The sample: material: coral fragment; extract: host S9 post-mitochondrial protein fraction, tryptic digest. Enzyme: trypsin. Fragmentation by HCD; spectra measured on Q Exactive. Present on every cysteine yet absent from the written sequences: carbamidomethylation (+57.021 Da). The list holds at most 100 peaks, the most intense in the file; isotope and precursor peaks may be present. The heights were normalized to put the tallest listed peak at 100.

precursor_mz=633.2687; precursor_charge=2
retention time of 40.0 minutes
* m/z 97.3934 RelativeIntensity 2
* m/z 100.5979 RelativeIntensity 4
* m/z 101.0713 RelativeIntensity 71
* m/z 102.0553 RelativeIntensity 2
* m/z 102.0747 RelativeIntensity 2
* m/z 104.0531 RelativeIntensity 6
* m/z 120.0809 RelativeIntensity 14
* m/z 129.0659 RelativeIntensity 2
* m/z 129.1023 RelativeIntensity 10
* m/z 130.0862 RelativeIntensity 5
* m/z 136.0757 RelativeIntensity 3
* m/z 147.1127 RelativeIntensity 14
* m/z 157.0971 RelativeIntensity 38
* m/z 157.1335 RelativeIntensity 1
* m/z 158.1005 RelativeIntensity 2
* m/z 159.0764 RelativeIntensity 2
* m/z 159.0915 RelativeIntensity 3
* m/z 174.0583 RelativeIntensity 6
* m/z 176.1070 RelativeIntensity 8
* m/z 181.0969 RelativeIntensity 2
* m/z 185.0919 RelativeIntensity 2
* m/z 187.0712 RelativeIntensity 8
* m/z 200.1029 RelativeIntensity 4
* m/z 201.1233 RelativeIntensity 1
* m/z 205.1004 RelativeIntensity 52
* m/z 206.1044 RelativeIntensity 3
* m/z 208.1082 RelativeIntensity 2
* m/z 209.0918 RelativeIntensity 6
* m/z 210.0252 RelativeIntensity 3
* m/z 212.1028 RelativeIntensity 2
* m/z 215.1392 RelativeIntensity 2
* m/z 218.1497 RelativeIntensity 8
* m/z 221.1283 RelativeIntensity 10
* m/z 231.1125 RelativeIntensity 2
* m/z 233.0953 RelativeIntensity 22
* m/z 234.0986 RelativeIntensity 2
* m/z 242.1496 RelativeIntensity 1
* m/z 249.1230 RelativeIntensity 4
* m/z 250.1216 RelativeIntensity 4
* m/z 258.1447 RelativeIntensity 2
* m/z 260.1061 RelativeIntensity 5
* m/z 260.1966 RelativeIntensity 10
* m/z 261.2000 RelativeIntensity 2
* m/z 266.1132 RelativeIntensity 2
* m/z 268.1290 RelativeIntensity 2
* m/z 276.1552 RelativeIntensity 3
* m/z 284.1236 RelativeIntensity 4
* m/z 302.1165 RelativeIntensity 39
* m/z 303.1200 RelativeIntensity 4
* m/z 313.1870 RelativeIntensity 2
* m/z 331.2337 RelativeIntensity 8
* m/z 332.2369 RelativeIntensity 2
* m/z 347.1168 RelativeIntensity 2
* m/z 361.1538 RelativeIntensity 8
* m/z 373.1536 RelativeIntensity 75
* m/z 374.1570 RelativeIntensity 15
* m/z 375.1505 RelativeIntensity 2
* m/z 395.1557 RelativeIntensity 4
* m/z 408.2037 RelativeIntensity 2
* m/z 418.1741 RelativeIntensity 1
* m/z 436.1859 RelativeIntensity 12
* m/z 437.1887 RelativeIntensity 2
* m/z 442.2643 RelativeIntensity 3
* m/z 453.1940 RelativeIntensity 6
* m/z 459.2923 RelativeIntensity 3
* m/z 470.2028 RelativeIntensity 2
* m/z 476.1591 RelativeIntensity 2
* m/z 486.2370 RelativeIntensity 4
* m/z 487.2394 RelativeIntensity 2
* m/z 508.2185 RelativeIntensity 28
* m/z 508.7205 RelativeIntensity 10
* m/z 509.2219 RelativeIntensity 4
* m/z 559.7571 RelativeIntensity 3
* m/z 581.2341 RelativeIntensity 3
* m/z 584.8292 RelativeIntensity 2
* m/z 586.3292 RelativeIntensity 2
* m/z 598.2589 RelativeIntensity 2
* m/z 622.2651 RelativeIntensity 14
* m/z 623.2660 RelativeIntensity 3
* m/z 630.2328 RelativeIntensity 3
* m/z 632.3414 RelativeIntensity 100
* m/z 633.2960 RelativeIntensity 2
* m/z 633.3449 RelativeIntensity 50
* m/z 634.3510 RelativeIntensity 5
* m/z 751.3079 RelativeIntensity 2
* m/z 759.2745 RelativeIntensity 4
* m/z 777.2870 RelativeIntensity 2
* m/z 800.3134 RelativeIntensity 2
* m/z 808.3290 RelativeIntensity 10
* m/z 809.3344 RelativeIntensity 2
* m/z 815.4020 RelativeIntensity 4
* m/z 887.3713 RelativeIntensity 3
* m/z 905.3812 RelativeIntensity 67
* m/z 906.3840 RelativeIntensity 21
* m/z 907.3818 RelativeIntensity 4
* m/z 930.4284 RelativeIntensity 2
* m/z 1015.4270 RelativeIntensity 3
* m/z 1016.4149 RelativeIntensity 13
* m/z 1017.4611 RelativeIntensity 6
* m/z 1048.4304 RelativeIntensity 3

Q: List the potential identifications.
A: TMQPGEWCEK - 99%

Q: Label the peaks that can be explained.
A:
101.07  imm(Q)
102.06  imm(E)
102.07  imm(Q) 13C
104.05  imm(M)
129.10  y1-H2O
130.09  y1-NH3
147.11  y1
159.09  imm(W)
205.10  a2
206.10  a2 13C
233.10  b2
234.10  b2 13C
258.14  y2-H2O
266.11  internal PGE-H2O
276.16  y2
284.12  internal PGE
361.15  b3
373.15  internal GEW
374.16  internal GEW 13C
418.17  y3-H2O
436.19  y3
437.19  y3 13C
453.19  y7++
470.20  internal PGEW
476.16  internal EWC
508.22  y8-H2O++
508.72  y8-H2O++ 13C
509.22  y8-H2O++ 13C2
622.27  y4
623.27  y4 13C
630.23  internal PGEWC
751.31  y5
759.27  internal PGEWCE
808.33  y6
809.33  y6 13C
887.37  y7-H2O
905.38  y7
906.38  y7 13C
907.38  y7 13C2
1015.43  y8-H2O
1016.41  y8-NH3

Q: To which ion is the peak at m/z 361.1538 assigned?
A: The peak at m/z 361.1538 belongs to b3, i.e. the first 3 residues (TMQ), charge 1+.

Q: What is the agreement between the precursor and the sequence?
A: The calculated value is m/z 633.2681, and the resulting error is +0.9 ppm.

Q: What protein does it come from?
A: Beta/gamma crystallin 'Greek key' domain-containing protein (PLOB_00038361, A0ABN8P7V8), residues 148 to 157.

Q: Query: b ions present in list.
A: b2 and b3.